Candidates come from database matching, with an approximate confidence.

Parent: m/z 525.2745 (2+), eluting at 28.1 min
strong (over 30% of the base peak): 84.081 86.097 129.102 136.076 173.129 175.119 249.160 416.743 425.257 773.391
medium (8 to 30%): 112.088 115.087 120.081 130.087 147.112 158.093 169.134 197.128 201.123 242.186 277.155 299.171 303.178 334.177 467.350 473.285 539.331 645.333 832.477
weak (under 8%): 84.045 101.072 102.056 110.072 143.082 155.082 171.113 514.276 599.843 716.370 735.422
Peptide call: YLGAGDAVGAR (confidence 0.99)
Mods: none
Formula: C45H72N14O15
Error: +4.1 ppm
Intensity explained: 52%
Cleavages seen: 6 of 10
Precursor neutral mass: 1048.534 Da
Order not fixed by the main ion series: Y1-L2, G5-D6, A7-V8, G9-A10
Fragment ions:
* 136.076 = Imm-Y
* 773.391 = y9
* 86.097 = Imm-L/I
* 249.160 = a2
* 175.119 = y1
* 473.285 = y5
* 299.171 = int(LGAG)
* 645.333 = y7
* 277.155 = b2
* 112.088 = Imm-R-NH3
* 334.177 = b3
* 303.178 = y3
* 158.093 = y1-NH3
* 716.370 = y8
* 171.113 = int(LG)

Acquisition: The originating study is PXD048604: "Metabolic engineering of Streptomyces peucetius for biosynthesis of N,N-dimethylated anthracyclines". Species: Streptomyces peucetius subsp. caesius. Proteins were digested with trypsin. How were the spectra acquired? On Q Exactive HF, using HCD.